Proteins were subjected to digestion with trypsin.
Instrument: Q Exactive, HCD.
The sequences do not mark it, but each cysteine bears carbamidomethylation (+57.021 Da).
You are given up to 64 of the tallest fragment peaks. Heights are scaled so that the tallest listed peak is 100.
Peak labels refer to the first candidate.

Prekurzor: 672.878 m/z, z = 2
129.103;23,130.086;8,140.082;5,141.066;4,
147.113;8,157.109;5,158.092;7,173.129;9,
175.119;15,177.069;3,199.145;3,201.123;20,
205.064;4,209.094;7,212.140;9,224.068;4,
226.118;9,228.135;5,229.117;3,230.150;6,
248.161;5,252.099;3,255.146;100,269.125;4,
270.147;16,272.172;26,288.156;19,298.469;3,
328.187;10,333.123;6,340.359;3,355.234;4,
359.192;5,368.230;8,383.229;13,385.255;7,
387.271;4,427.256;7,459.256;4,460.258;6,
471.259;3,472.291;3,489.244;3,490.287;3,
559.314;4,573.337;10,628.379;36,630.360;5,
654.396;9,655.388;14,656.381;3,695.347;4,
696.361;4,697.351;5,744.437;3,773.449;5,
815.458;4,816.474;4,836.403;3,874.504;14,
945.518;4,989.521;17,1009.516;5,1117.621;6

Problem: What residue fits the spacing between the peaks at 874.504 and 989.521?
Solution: That is a gap of 115.017, so it matches aspartate (D) (residue mass 115.027).

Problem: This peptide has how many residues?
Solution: Peptide length = 12 residues.

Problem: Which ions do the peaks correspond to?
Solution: y1 +R 175.119 | y3 +VI 387.271 | y5 +GE 573.337 | y7 +TV 773.449 | y8 +T 874.504 | y9 +D 989.521 | y10 +K 1117.621 | y10++ 559.314 | b2 +IN 228.135 | b4 +KD 471.259 | y1-H2O 157.109 | y1-NH3 158.092 | y6-H2O 654.396 | y6-NH3 655.388 | y6-NH3++ 328.187 | TTVG internal 359.192

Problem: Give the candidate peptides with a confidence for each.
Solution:
  INKDTTVGEVIR | confident

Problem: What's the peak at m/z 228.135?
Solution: The ion b2 gives the peak at m/z 228.135; it corresponds to the first 2 residues (IN), charge 1+.

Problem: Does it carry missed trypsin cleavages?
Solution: The number of missed sites is 1: after K3.

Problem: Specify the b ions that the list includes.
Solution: b2 and b4.

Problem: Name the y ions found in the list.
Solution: y1, y3, y5, y7, y8, y9 and y10.